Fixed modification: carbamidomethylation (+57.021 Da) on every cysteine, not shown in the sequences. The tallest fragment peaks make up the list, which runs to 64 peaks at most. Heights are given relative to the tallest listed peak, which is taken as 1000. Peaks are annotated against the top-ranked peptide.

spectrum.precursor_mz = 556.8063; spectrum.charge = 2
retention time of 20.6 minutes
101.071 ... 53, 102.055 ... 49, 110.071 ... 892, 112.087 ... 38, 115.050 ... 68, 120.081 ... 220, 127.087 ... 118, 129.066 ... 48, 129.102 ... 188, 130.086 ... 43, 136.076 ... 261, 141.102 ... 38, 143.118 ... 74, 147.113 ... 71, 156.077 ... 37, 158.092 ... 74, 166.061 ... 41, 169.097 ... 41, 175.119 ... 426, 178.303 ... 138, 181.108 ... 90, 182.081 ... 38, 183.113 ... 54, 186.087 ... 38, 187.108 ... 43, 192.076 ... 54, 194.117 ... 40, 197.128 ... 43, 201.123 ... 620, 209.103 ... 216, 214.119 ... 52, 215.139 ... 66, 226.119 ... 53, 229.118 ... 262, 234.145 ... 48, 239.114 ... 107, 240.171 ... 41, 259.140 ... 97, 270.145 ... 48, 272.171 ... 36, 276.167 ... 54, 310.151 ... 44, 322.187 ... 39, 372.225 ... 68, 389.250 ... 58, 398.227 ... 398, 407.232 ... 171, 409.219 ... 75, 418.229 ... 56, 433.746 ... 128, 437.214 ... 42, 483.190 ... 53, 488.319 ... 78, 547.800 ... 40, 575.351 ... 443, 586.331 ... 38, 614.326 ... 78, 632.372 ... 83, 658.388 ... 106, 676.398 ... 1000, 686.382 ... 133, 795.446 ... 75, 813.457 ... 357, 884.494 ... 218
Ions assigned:
y1+ +R: 175.119
y2+ +T: 276.167
y3+ +L: 389.250
y4+ +V: 488.319
y5+ +S: 575.351
y6+ +T: 676.398
y7+ +H: 813.457
y7++: 407.232
y8+ +A: 884.494
b2+ +DL: 229.118
b4+ +AH: 437.214
y1-NH3+: 158.092
y2-NH3+: 259.140
y3-NH3+: 372.225
y6-H2O+: 658.388
y7-H2O+: 795.446
y7-H2O++: 398.227
y8-H2O++: 433.746
a2+: 201.123
a4+: 409.219
parent-H2O++: 547.800
internal-SV-H2O: 169.097
internal-AH-CO: 181.108
internal-SV: 187.108
internal-LT-H2O: 197.128
internal-AH: 209.103
internal-LT: 215.139
internal-HT: 239.114
internal-AHT: 310.151
internal-LAH: 322.187
imm. H: 110.071
imm. R-NH3: 112.087
Proposed sequence: DLAHTSVLTR (prob. 99%)
Molecular formula: C47H81N15O16 | Error: -0.5 ppm | Intensity explained: 73% | Bond coverage: 8 of 9 | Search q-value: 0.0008 | Protein's organism: Scylla paramamosain | Specificity: one end was not made by the enzyme

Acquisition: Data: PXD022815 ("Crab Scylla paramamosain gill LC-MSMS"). The biological material was derived from Scylla paramamosain. Proteolytic enzyme: trypsin. Instrument: Orbitrap Fusion Lumos, HCD.